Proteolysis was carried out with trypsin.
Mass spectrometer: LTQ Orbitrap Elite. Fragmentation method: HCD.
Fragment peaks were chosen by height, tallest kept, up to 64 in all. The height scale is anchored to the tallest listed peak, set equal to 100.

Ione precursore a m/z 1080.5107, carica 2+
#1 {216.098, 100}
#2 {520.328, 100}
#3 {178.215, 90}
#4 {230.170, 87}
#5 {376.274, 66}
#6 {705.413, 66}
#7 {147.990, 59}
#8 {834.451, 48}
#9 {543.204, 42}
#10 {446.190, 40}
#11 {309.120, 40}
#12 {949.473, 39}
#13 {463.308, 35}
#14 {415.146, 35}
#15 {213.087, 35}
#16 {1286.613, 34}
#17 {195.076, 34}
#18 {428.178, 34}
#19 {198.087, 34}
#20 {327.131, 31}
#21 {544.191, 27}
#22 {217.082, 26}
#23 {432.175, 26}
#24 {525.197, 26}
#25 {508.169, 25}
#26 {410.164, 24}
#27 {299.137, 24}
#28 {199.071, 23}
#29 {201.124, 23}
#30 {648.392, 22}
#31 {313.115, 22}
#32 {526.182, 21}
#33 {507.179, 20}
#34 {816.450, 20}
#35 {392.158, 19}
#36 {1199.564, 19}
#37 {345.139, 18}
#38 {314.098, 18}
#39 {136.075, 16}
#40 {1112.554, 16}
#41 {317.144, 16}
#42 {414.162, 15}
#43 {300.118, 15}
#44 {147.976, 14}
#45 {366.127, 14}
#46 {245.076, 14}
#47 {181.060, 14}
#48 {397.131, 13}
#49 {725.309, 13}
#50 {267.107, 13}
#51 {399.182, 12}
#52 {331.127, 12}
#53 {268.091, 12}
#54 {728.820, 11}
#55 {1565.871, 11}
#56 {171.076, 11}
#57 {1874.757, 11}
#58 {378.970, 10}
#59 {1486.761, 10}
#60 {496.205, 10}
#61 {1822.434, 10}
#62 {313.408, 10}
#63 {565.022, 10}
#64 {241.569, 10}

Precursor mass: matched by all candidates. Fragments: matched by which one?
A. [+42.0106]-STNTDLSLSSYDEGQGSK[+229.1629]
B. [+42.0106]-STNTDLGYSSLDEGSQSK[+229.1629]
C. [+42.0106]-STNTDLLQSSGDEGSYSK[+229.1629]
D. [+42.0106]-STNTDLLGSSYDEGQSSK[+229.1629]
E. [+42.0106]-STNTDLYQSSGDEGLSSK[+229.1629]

Choose A, [+42.0106]-STNTDLSLSSYDEGQGSK[+229.1629]. The counts of b and y ions that match are 12 for A, 4 for B, 4 for C, 4 for D and 4 for E.

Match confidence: 99%
Ions assigned:
m/z 136.075: Imm-Y
m/z 198.087: int. TN-H2O
m/z 199.071: int. TD-H2O
m/z 201.124: int. LS
m/z 213.087: b2-H2O
m/z 216.098: int. TN
m/z 217.082: int. TD
m/z 230.170: tag ion
m/z 245.076: int. DE
m/z 313.115: int. NTD-H2O
m/z 317.144: a3
m/z 327.131: b3-H2O
m/z 331.127: int. NTD
m/z 345.139: b3
m/z 366.127: int. SYD
m/z 376.274: y1
m/z 428.178: b4-H2O
m/z 432.175: int. TNTD
m/z 446.190: b4
m/z 463.308: y2
m/z 520.328: y3
m/z 543.204: b5-H2O
m/z 544.191: b5-NH3
m/z 648.392: y4
m/z 705.413: y5
m/z 816.450: y6-H2O
m/z 834.451: y6
m/z 949.473: y7
m/z 1112.554: y8
m/z 1199.564: y9
m/z 1286.613: y10